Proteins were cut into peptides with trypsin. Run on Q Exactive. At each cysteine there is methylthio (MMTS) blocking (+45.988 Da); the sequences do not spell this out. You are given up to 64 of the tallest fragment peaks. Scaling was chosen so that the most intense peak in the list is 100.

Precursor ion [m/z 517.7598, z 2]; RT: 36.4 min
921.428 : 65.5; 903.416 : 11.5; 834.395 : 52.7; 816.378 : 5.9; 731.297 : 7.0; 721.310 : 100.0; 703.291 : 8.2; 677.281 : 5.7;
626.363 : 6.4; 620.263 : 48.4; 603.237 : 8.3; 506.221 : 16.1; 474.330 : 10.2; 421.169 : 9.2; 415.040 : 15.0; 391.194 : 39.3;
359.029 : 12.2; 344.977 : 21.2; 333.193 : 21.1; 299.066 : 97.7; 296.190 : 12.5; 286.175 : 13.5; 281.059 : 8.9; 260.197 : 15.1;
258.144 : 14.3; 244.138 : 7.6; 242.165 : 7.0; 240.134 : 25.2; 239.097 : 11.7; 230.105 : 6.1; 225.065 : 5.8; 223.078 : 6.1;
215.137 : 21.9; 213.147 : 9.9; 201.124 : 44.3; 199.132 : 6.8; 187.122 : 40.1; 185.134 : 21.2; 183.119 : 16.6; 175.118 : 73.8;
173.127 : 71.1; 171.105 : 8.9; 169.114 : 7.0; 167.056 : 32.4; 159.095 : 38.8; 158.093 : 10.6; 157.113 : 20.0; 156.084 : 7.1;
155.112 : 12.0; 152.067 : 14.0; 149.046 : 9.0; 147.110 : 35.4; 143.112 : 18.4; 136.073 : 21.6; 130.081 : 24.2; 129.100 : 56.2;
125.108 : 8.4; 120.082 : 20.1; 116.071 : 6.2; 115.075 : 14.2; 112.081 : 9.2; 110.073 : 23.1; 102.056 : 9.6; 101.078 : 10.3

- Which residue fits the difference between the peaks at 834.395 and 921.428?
  Gap: 87.033 | Match: serine (S) | Residue mass: 87.032

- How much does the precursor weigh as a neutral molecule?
  The value is 1033.505 Da, the product of (m/z − 1.00728) and 2.

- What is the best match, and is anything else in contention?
  LSLTNDTDR
ID confidence: 99%

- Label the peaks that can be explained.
  158.093 -> y(1)-NH3+, 173.127 -> a(2)+, 175.118 -> y(1)+, 201.124 -> b(2)+, 391.194 -> y(3)+, 506.221 -> y(4)+, 603.237 -> y(5)-NH3+, 620.263 -> y(5)+, 721.310 -> y(6)+, 816.378 -> y(7)-H2O+, 834.395 -> y(7)+, 903.416 -> y(8)-H2O+, 921.428 -> y(8)+

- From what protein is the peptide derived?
  Heat shock protein (LOC102592268, M0ZM32), residues 510 to 518 (other genes whose proteins hold it: 1).

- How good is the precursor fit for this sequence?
  The calculated m/z comes out at 517.7593, for an error of +1.0 ppm.

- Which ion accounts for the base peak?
  The peak at m/z 721.310 comes from y(6)+, that is, the last 6 residues (TNDTDR), charge 1+.